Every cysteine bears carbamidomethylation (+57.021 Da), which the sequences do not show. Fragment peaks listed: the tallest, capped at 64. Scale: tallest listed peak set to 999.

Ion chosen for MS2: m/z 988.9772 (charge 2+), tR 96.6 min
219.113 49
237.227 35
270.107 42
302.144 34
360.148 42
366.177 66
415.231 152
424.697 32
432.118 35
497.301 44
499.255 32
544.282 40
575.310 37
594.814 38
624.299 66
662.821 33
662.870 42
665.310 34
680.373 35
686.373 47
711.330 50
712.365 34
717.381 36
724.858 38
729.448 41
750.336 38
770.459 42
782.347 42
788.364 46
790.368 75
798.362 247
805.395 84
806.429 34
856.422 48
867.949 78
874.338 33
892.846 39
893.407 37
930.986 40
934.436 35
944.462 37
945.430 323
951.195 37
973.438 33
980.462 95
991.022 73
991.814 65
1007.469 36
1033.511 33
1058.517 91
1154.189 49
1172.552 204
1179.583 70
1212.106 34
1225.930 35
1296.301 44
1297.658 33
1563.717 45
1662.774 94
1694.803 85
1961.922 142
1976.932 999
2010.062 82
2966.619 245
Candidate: LMAVENFNLFSSDGYAAK, 90%
Modifications: none
Chemical formula: C89H133N21O28S
Mass error: +2.5 ppm
Backbone bonds with an ion: 8 of 17
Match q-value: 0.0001
Measured neutral mass: 1975.940 Da
Residues whose order the peaks leave open: L1-V4, N6-F7, D13-K18
Peak annotations: 624.299 y6; 711.330 y7 +S; 798.362 y8 +S; 945.430 y9 +F; 1058.517 y10 +L; 1172.552 y11 +N; 415.231 b4; 544.282 b5 +E; 805.395 b7 +NF; 1179.583 b10 +NLF; 788.364 b7-NH3; 980.462 parent-NH3++; 1976.932 parent

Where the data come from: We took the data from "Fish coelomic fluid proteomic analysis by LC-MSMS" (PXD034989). Cleaved with trypsin. Tandem mass spectra were obtained on timsTOF Pro.